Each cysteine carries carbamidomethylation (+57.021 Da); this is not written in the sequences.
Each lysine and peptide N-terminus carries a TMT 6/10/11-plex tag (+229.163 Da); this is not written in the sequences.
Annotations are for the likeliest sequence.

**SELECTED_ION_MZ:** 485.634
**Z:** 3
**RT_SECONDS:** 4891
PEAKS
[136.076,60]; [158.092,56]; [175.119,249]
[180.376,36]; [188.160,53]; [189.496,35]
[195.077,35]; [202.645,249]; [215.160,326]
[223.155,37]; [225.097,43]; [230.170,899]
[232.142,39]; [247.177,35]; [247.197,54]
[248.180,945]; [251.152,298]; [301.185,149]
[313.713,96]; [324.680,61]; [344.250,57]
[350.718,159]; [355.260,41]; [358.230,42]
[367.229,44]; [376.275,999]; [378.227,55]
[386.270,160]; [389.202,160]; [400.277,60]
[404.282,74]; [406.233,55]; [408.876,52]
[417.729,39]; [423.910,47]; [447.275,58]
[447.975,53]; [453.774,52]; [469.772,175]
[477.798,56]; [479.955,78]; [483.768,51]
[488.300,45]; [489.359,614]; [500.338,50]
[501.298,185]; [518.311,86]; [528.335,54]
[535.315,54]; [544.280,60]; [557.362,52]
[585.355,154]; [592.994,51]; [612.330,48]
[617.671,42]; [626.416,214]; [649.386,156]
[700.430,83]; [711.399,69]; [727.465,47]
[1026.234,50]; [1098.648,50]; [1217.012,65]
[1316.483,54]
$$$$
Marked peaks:
| m/z | ion |
|---|---|
| 376.275 | y1 |
| 489.359 | y2 |
| 626.416 | y3 |
| 313.713 | y3^2 |
| 727.465 | y4 |
| 477.798 | y7^2 |
| 535.315 | y8^2 |
| 386.270 | b1 |
| 501.298 | b2 |
| 251.152 | b2^2 |
| 483.768 | b7^2 |
| 612.330 | b4-NH3 |
| 711.399 | b5-NH3 |
| 406.233 | b6-H2O^2 |
| 479.955 | p-NH3^3 |
| 230.170 | whole tag |
Rank 1: RN[Deamidated]GAVTHIK, 0.99
Chemical formula: C58[13C]8H113N17[15N]2O17 | Calculated mass: 1453.8771 Da | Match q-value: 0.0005 | Protein match: Tyrosine-protein phosphatase non-receptor type 11 (PTPN11, Q06124) | Protein positions: 47-55 | Precursor neutral mass: 1453.880 Da | Residues whose order the peaks leave open: G3-V5

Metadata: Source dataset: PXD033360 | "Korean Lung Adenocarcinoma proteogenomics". The sample derives from Homo sapiens. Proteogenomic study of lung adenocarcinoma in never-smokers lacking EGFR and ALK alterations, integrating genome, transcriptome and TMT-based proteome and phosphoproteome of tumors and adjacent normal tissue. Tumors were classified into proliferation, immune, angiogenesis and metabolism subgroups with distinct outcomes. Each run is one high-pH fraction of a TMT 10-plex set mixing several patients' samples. Conditions of this sample: material: lung tissue; clinical group: never-smoker lung adenocarcinoma without EGFR or ALK alteration; extract: tryptic peptides, high-pH reversed-phase fraction, global proteome; fraction: 19. Digestion was done with trypsin. The instrument was Q Exactive, and the fragmentation method was HCD.